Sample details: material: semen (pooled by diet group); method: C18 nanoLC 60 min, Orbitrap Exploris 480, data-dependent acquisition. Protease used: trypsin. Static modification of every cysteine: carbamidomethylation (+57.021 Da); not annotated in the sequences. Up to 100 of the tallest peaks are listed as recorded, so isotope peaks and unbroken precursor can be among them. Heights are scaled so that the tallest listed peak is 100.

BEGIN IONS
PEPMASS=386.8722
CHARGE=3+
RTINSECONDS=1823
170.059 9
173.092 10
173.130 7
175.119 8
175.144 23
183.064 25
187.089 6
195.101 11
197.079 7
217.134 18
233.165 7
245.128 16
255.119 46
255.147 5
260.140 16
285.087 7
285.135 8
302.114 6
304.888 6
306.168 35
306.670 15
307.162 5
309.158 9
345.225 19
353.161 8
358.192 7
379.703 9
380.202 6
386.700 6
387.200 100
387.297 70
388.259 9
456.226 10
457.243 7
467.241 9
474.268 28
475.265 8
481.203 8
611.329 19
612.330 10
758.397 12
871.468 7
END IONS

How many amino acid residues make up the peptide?
Residue count: 9.

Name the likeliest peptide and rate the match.
TWLFHEIGR (99%)

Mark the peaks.
mz,ion
175.119,y1
260.140,a2
306.168,y5++
306.670,y5++ iso1
345.225,y3
379.703,y6++
380.202,y6++ iso1
457.243,y4-NH3
474.268,y4
611.329,y5
612.330,y5 iso1
758.397,y6

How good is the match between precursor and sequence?
Calculation gives m/z 386.8733, hence an error of -2.9 ppm.

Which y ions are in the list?
y1, y3, y4, y5 and y6.